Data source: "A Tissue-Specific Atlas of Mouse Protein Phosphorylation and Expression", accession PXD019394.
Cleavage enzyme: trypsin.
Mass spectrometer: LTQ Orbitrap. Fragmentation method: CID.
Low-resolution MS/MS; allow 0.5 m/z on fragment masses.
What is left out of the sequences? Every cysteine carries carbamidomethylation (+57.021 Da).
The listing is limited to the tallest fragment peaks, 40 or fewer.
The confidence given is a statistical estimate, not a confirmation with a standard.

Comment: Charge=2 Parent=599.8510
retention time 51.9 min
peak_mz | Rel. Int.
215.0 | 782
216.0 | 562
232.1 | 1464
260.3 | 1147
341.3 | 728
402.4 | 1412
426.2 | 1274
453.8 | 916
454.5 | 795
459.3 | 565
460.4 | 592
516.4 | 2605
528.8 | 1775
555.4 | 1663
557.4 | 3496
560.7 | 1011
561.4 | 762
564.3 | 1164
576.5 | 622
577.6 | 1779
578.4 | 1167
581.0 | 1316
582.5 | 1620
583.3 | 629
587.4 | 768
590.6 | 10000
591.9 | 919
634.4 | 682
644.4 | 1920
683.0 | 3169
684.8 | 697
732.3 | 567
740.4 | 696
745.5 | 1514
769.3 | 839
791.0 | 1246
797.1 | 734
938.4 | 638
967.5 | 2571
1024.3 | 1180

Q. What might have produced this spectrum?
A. [+43.0058]-VVLVTGAGGGLGR
Confidence: probable, 90%

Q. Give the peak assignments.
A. 232.1 y2 | 402.4 y4 | 459.3 y5 | 516.4 y6 | 587.4 y7 | 644.4 y8 | 745.5 y9 | 528.8 y12++ | 454.5 b4 | 555.4 b5 | 740.4 b8 | 967.5 b11 | 426.2 a4 | 590.6 p-H2O++

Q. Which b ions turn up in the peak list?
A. b4, b5, b8 and b11.

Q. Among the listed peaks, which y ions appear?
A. y2, y4, y5, y6, y7, y8, y9 and y12.